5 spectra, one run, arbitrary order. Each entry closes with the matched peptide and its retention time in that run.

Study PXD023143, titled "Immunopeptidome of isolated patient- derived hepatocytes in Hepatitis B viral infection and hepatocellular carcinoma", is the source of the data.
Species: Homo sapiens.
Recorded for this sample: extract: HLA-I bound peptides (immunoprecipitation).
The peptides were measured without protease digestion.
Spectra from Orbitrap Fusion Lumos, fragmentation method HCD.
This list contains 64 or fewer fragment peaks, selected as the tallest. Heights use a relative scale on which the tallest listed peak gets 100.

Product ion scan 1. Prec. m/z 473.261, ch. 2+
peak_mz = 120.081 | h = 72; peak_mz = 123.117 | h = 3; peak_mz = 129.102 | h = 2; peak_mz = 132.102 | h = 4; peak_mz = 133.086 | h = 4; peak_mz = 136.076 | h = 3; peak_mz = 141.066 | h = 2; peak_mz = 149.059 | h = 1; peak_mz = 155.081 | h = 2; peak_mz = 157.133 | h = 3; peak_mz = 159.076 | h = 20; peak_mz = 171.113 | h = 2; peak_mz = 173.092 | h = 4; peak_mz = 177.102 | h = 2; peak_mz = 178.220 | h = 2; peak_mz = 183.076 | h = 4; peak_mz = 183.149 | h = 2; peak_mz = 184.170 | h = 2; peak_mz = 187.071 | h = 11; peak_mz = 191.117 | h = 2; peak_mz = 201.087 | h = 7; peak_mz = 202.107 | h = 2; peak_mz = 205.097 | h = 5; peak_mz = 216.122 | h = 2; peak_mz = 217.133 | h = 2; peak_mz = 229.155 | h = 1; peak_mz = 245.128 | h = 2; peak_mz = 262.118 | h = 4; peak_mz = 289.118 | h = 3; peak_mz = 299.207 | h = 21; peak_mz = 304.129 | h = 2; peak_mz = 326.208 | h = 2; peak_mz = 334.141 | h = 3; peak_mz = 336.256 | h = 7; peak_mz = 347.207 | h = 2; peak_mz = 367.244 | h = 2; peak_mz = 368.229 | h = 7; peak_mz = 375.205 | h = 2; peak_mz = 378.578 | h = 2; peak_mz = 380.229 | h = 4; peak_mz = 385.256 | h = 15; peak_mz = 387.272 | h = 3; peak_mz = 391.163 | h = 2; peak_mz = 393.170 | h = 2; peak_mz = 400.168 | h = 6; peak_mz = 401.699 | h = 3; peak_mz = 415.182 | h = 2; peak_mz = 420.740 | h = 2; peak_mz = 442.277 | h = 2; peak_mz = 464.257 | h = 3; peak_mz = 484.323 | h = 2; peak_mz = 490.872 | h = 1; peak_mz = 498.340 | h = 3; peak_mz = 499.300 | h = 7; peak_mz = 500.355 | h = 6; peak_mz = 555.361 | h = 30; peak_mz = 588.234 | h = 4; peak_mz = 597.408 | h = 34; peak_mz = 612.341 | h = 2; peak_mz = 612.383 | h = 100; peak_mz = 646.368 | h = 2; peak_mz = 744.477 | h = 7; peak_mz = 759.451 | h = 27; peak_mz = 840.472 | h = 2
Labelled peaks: {"imm. F": 120.081, "y1": 132.102, "a2": 159.076, "int. GL": 171.113, "int. FG-CO": 177.102, "b2": 187.071, "int. FG": 205.097, "int. FGG": 262.118, "b3": 334.141, "y3-H2O": 367.244, "y3-NH3": 368.229, "int. FGGL": 375.205, "y7^2": 380.229, "y3": 385.256, "b4": 391.163, "precursor-H2O^2": 464.257, "y4": 498.340, "y5": 555.361, "y6": 612.383, "y7": 759.451}
Candidates:
* DAFGGLPRL: high
Further peaks fit a co-eluting peptide: EAFPLRVI (2+, m/z 472.78): b2 201.087, y3 387.272, y4 500.355, y5 597.408, y6 744.477
tR = 74.7 min

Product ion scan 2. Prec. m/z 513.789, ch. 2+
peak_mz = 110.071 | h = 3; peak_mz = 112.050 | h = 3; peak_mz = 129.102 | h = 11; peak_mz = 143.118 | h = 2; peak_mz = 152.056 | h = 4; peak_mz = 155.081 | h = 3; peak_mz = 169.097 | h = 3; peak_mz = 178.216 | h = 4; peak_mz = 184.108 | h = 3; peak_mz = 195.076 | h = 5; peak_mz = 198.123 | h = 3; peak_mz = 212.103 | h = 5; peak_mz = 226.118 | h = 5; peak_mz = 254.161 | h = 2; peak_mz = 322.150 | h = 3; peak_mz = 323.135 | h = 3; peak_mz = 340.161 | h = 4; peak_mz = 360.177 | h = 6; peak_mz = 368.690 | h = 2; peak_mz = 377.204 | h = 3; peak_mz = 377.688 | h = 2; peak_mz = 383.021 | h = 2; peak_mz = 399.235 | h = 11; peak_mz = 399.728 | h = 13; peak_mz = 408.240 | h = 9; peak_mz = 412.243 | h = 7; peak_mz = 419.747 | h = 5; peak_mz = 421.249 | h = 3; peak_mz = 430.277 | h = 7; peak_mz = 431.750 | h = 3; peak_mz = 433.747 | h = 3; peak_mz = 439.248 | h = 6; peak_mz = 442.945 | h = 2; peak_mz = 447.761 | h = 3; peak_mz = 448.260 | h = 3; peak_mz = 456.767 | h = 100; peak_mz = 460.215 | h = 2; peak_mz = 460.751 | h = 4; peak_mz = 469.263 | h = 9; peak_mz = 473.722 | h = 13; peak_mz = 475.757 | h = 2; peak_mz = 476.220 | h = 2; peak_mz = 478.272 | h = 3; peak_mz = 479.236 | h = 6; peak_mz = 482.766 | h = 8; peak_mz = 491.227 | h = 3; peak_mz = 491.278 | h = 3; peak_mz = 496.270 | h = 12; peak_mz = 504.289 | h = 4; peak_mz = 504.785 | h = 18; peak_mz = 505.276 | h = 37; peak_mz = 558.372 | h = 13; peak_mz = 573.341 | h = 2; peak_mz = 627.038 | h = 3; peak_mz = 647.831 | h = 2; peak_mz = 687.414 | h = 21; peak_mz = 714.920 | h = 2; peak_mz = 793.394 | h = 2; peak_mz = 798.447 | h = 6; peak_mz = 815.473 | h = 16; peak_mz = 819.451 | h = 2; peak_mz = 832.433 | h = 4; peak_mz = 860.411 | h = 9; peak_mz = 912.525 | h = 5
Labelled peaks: {"a2": 184.108, "b2-NH3": 195.076, "int. PQ-CO": 198.123, "b2": 212.103, "int. PQ": 226.118, "b3-H2O": 322.150, "b3-NH3": 323.135, "b3": 340.161, "b6-NH3^2": 368.690, "b6^2": 377.204, "y7-H2O^2": 399.235, "y7-NH3^2": 399.728, "y7^2": 408.240, "y4": 430.277, "b7^2": 433.747, "y8-H2O^2": 447.761, "y8-H2O^2 13C": 448.260, "y8^2": 456.767, "b8-NH3^2": 460.751, "b8^2": 469.263, "precursor-H2O^2": 504.785, "precursor-NH3^2": 505.276, "y5": 558.372, "y6": 687.414, "y7-NH3": 798.447, "y7": 815.473, "y8": 912.525}
Candidates:
* NPQEKRLAA: high
tR = 22.0 min

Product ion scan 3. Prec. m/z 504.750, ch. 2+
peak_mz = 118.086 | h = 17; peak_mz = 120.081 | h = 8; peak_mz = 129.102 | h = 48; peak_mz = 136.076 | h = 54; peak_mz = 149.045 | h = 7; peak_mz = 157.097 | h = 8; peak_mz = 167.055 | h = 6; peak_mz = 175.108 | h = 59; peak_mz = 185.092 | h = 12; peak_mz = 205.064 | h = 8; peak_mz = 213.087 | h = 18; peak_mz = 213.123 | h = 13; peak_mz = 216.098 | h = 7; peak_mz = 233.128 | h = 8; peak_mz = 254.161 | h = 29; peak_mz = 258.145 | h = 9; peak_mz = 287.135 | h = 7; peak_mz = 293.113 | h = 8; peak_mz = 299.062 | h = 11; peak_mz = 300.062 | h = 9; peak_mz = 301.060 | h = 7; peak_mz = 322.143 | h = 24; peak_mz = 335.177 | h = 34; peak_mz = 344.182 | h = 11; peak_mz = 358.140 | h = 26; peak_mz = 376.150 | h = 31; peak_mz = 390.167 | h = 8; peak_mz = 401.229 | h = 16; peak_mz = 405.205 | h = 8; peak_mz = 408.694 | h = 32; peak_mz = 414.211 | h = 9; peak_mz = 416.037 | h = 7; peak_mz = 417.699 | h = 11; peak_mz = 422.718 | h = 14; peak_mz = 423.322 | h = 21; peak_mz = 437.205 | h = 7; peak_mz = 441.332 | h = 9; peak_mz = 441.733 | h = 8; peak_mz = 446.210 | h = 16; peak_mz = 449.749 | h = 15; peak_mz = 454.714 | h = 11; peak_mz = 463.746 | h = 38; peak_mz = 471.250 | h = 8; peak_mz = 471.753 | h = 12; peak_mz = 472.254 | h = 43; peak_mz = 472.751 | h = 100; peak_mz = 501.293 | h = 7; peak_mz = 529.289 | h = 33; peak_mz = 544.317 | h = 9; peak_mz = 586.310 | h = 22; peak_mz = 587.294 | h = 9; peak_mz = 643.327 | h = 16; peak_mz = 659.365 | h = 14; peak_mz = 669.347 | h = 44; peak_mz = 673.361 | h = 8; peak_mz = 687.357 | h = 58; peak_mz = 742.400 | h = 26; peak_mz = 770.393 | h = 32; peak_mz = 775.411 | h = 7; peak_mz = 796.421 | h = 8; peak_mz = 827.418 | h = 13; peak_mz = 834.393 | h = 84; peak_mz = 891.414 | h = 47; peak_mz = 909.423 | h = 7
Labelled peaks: {"y1": 118.086, "imm. F": 120.081, "y2-H2O": 157.097, "y2": 175.108, "int. M(ox)G": 205.064, "b2": 254.161, "y3-CH4SO": 258.145, "int. QGT": 287.135, "y3": 322.143, "b6-H2O^2": 335.177, "b6^2": 344.182, "b3": 401.229, "b7-H2O^2": 408.694, "b7^2": 417.699, "b8-H2O^2": 437.205, "b8^2": 446.210, "precursor-CH4SO^2": 472.751, "a4": 501.293, "b4": 529.289, "b5": 586.310, "a6": 659.365, "b6-H2O": 669.347, "b6": 687.357, "b7-CH4SO": 770.393, "b8-CH4SO": 827.418, "b7": 834.393, "b8": 891.414}
Candidates:
* RPFQGTM(ox)GV: high
tR = 38.5 min

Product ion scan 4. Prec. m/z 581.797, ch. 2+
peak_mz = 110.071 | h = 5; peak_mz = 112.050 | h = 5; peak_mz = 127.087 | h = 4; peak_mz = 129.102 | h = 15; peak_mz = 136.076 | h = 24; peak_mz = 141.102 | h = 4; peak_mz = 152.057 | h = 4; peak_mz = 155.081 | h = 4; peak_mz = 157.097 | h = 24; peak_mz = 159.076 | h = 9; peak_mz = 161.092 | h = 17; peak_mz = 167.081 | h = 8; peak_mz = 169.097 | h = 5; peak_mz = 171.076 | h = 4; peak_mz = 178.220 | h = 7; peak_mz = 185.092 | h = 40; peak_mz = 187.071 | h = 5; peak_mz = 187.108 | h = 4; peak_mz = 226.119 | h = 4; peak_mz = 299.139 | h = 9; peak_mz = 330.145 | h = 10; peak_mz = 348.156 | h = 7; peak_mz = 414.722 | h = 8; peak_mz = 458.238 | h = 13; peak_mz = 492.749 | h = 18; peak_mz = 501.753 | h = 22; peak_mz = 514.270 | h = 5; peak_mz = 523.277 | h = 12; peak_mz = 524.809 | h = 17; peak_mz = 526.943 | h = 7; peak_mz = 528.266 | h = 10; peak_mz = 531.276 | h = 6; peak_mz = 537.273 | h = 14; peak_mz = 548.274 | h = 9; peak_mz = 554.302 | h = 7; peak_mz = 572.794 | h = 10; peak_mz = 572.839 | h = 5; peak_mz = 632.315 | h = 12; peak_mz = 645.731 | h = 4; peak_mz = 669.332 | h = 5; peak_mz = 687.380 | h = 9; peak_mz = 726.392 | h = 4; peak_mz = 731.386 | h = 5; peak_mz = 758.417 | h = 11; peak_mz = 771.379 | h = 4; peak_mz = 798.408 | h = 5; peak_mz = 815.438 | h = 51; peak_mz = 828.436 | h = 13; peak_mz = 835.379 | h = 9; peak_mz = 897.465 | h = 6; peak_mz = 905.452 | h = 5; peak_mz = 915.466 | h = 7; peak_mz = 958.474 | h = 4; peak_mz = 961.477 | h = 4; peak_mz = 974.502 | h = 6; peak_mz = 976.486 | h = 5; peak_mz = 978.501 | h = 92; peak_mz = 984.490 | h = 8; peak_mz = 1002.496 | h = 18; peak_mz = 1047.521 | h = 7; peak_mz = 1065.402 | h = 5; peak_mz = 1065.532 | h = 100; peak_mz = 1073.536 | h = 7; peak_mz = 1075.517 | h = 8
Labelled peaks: {"imm. Y": 136.076, "a2": 157.097, "int. SA": 159.076, "y2": 161.092, "b2-H2O": 167.081, "int. VS-H2O": 169.097, "b2": 185.092, "int. VS": 187.108, "b3-H2O": 330.145, "b3": 348.156, "b8^2": 414.722, "b9^2": 458.238, "b10-H2O^2": 492.749, "b10^2": 501.753, "b11-H2O^2": 528.266, "y6": 531.276, "b11^2": 537.273, "precursor-H2O^2": 572.794, "b6": 632.315, "y7": 687.380, "y8": 758.417, "y9-NH3": 798.408, "y9": 815.438, "b8": 828.436, "b9-H2O": 897.465, "b9": 915.466, "y10-NH3": 961.477, "a10": 974.502, "y10": 978.501, "b10-H2O": 984.490, "b10": 1002.496, "y11-H2O": 1047.521, "y11": 1065.532, "b11": 1073.536}
Candidates:
* PSYGARPVSSAA: high
tR = 33.6 min

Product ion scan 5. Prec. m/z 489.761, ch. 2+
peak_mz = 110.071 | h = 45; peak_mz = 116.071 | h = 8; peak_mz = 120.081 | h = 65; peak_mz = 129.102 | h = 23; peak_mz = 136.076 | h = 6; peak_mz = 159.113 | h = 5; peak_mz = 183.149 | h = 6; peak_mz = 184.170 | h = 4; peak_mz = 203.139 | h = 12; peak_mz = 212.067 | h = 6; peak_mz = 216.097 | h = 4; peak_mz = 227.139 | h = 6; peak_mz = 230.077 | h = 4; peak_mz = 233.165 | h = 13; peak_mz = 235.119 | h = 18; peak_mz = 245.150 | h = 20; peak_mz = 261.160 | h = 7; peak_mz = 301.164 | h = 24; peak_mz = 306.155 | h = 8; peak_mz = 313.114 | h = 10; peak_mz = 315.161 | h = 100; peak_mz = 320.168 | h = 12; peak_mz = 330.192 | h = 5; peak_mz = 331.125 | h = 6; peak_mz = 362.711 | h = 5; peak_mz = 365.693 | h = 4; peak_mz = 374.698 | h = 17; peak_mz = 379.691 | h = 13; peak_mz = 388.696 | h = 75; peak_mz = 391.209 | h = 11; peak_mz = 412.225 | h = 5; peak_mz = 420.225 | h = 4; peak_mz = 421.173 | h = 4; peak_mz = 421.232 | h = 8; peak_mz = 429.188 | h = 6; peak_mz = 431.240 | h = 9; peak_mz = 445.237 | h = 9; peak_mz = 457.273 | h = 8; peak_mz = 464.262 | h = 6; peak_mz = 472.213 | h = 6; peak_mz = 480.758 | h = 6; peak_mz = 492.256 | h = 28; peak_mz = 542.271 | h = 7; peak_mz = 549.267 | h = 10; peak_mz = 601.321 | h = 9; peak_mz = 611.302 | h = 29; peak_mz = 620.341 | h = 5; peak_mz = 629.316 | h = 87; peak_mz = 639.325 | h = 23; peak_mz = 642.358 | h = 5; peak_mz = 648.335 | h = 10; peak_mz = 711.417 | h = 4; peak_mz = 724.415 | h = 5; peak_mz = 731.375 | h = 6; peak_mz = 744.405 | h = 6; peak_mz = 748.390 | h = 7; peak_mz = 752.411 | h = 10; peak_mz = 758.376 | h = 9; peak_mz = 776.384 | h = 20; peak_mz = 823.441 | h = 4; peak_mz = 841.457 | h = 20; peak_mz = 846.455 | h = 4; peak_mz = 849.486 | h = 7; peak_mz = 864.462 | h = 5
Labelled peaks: {"imm. H": 110.071, "imm. F": 120.081, "y2": 203.139, "int. FI-CO": 233.165, "b2": 235.119, "int. FI": 261.160, "b6-H2O^2": 306.155, "b6^2": 315.161, "b3-H2O": 330.192, "b7-H2O^2": 379.691, "b7^2": 388.696, "y8-H2O^2": 412.225, "y8^2": 421.232, "int. SGHF": 429.188, "b8^2": 445.237, "a5": 464.262, "precursor-H2O^2": 480.758, "b5": 492.256, "a6": 601.321, "b6-H2O": 611.302, "b6": 629.316, "int. PISGHF": 639.325, "y7": 744.405, "a7": 748.390, "b7-H2O": 758.376, "b7": 776.384, "y8-H2O": 823.441, "y8": 841.457}
Candidates:
* HPISGHFIA: high
tR = 40.9 min